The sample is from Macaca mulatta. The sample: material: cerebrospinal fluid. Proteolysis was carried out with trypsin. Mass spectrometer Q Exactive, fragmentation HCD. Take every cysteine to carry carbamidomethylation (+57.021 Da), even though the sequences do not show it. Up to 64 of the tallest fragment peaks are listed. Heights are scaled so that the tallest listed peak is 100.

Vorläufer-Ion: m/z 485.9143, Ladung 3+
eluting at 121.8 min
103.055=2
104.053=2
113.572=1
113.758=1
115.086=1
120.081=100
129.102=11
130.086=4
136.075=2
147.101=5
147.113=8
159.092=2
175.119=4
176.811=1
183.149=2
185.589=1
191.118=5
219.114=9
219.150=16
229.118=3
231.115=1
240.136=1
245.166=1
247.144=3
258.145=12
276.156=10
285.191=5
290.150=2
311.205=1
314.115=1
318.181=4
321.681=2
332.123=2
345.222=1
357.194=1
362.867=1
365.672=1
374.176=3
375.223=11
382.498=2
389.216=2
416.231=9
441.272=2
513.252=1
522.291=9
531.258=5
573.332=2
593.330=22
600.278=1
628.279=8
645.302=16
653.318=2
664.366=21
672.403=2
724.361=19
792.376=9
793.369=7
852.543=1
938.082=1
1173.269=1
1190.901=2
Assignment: KGVMDNFAAFVEK, secure, 99%
PTMs: none
Molecular formula: C66H102N16O19S
Monoisotopic mass: 1454.7228 Da
Error: -1.2 ppm
Bond coverage: 10 of 12
Neutral mass: 1454.721 Da
Residues the ladder does not order: K1-V3
Matched peaks: 104.053 (Imm-M); 120.081 (Imm-F); 129.102 (y1-H2O); 130.086 (y1-NH3); 147.113 (y1); 191.118 (int. FA-CO); 219.114 (int. FA); 219.150 (int. FV-CO); 229.118 (int. VE); 231.115 (int. VM); 247.144 (int. FV); 258.145 (y2-H2O); 276.156 (y2); 285.191 (b3); 290.150 (int. FAA); 318.181 (int. AFV); 375.223 (y3); 389.216 (int. AAFV); 416.231 (b4); 513.252 (b5-H2O); 522.291 (y4); 531.258 (b5); 593.330 (y5); 628.279 (b6-NH3); 645.302 (b6); 664.366 (y6); 792.376 (b7)